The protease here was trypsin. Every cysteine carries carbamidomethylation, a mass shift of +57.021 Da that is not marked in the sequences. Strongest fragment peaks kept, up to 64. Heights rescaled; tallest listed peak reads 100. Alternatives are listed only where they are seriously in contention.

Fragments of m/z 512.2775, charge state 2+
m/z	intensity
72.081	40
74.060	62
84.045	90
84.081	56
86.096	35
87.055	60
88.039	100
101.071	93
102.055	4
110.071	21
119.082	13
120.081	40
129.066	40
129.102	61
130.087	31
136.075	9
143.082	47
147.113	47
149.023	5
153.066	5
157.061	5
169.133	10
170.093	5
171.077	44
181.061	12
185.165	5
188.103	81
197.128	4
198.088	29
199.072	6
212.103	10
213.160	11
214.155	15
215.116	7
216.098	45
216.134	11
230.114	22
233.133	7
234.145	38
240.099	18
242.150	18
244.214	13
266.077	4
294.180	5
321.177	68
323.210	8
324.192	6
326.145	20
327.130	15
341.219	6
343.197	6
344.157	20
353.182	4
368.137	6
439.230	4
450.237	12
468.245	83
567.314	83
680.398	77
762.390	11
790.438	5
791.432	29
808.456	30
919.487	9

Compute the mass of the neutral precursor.
Taking the proton mass 1.00728 off the m/z and then multiplying by 2 gives 1022.540 Da.

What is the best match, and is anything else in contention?
NTQIVFSSK (0.99)

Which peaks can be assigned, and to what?
immonium V = 72.081, immonium T = 74.060, immonium Q-NH3 = 84.045, immonium K-NH3 = 84.081, immonium L/I = 86.096, a1 = 87.055, immonium Q = 101.071, immonium F = 120.081, y1-H2O = 129.102, y1-NH3 = 130.087, y1 = 147.113, int(IV-CO) = 185.165, a2 = 188.103, b2-H2O = 198.088, b2-NH3 = 199.072, int(TQ-H2O) = 212.103, int(IV) = 213.160, int(QI-CO) = 214.155, b2 = 216.098, y2-H2O = 216.134, int(TQ) = 230.114, y2 = 234.145, int(QI) = 242.150, y3 = 321.177, b3-H2O = 326.145, b3-NH3 = 327.130, int(QIV) = 341.219, int(TQI) = 343.197, b3 = 344.157, b4-H2O = 439.230, y4-H2O = 450.237, y4 = 468.245, y5 = 567.314, y6 = 680.398, y7-NH3 = 791.432, y7 = 808.456

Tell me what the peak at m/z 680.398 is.
m/z 680.398 corresponds to y6, i.e. the last 6 residues (IVFSSK), charge 1+.